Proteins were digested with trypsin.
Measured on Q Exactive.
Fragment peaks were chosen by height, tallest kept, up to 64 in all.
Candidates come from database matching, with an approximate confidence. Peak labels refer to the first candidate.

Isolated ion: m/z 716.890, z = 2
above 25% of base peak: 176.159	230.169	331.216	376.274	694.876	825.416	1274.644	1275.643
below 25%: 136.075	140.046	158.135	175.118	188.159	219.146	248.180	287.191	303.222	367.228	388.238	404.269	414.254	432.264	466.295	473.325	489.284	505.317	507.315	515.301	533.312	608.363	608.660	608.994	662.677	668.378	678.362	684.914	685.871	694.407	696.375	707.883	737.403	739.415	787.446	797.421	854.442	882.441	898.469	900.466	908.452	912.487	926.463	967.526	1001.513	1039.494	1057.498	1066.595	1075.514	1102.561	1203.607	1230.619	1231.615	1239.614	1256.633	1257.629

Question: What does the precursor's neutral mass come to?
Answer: With 1.00728 as the proton mass, (m/z − 1.00728) × 2 = 1431.765 Da.

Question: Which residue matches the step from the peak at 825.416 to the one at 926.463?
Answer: A residue mass of 101.048, that of threonine (T), matches the observed gap of 101.047.

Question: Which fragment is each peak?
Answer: 376.274 [y1], 507.315 [y2], 608.363 [y3], 737.403 [y4], 900.466 [y5], 1001.513 [y6], 1102.561 [y7], 331.216 [b1], 432.264 [b2], 533.312 [b3], 696.375 [b4], 825.416 [b5], 926.463 [b6], 1057.498 [b7], 414.254 [b2-18], 515.301 [b3-18], 678.362 [b4-18], 908.452 [b6-18], 1039.494 [b7-18], 303.222 [a1], 404.269 [a2], 505.317 [a3], 668.378 [a4], 797.421 [a5], 898.469 [a6], 707.883 [precursor-18^2], 136.075 [imm(Y)], 230.169 [cleaved tag]

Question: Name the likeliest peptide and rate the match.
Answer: [+229.1629]-TTTYETMK[+229.1629] (99%)

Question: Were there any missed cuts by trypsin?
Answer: There are none.